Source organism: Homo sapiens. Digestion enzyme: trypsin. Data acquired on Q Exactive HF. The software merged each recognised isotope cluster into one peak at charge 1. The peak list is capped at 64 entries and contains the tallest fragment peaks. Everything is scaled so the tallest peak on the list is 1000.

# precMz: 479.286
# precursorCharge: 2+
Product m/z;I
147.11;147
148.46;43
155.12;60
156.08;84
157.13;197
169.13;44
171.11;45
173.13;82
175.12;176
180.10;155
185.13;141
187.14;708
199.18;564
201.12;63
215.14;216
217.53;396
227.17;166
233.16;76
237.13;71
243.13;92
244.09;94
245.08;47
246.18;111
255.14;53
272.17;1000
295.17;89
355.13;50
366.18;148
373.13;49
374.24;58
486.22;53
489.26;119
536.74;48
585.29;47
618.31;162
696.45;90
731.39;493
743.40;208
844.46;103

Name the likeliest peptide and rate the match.
#1 LLLEDQVK: secure

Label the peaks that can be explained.
147.11 (y1) | 246.18 (y2) | 374.24 (y3) | 489.26 (y4) | 618.31 (y5) | 731.39 (y6) | 227.17 (b2) | 199.18 (a2) | 486.22 (internal-LEDQ)

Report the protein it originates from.
Acetyl-CoA carboxylase 2 (ACACB, O00763), residues 2333 to 2340.